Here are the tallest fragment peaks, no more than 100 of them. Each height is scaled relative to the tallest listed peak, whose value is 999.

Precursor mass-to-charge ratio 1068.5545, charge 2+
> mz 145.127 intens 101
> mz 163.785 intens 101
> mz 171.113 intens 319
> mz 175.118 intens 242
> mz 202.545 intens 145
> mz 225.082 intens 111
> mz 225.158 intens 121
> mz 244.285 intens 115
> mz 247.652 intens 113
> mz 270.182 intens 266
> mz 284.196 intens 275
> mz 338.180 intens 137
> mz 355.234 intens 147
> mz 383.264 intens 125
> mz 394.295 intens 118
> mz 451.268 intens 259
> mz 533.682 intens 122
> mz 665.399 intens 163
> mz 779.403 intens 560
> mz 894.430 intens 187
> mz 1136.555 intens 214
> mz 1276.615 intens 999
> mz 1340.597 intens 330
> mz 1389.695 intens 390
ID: VAVLATQLGM(ox)LEDAEQLYR
Confidence: secure, 99%
Mass error: +0.6 ppm
Matched intensity: 76%
Bond coverage: 9 of 18
Precursor neutral mass: 2135.094 Da
Stretches of unproven order: V1-A2, A5-M10, L11-E12, A14-Q16
Assignments:
171.113 → b2
175.118 → y1
270.182 → b3
284.196 → int. AVL
338.180 → y2
355.234 → int. AVLA
383.264 → b4
451.268 → y3
665.399 → b7-H2O
779.403 → y6
894.430 → y7
1136.555 → y9
1276.615 → y11-CH4SO
1389.695 → y12-CH4SO

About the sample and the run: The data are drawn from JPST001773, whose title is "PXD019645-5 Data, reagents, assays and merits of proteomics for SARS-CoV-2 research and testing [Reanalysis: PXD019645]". Digestion of the proteins employed trypsin. The experiment used Orbitrap Fusion Lumos as its mass spectrometer.